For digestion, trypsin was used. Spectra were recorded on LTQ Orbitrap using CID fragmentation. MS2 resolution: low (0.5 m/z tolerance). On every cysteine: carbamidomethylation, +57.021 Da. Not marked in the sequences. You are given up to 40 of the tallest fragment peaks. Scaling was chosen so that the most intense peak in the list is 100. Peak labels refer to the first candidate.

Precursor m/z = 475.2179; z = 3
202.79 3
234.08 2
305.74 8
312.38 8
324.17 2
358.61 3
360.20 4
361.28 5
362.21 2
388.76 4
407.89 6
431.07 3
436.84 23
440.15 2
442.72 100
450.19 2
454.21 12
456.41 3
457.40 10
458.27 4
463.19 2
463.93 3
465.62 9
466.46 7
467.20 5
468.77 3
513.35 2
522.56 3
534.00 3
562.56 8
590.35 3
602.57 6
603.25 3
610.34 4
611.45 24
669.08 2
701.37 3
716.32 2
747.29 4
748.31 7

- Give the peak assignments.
  precursor-H3PO4 3+ (442.72), y10 2+ (611.45), y6 2+ (305.74), y8 2+ (467.20), y6 (610.34), b11-H3PO4 2+ (590.35), b6-H3PO4 2+ (358.61), b10-H3PO4 2+ (534.00), b6-H3PO4 (716.32), y5 (513.35)

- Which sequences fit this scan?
  1. SDCQRS[Phospho]PPGVLK - 99%

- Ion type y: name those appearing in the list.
  y5, y6, y8 and y10.

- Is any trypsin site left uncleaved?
  Missed cleavage count: 1; located after R5.

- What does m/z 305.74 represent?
  m/z 305.74 is labelled y6 2+, which refers to the last 6 residues (PPGVLK), charge 2+.